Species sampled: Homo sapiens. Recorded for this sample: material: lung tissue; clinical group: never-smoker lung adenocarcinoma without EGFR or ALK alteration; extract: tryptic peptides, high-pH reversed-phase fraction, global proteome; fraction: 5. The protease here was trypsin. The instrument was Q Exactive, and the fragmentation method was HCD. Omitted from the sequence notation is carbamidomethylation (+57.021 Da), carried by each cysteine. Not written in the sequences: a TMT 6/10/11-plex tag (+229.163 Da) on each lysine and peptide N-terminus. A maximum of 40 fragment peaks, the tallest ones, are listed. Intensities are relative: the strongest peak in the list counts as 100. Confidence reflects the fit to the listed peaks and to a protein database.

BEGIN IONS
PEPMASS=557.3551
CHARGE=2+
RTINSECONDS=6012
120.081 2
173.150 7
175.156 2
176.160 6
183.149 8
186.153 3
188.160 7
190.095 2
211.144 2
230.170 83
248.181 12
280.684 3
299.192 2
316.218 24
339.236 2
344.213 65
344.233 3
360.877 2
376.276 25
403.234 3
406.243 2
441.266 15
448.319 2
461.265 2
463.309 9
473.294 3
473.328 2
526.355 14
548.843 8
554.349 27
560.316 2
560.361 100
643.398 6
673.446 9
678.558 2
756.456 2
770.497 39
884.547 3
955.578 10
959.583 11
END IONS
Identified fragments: 376.276 [y1 +K] | 560.361 [y3 +P(+15.99)A] | 673.446 [y4 +L] | 770.497 [y5 +P] | 344.213 [b2 +GG] | 441.266 [b3 +P] | 554.349 [b4 +L] | 316.218 [a2] | 526.355 [a4] | 548.843 [p-NH3^2+] | 183.149 [internal PL-CO] | 211.144 [internal PL] | 230.170 [cleaved tag]
Suggested sequence: GGPLP(+15.99)AK (0.25)
Observed mass: 1112.696 Da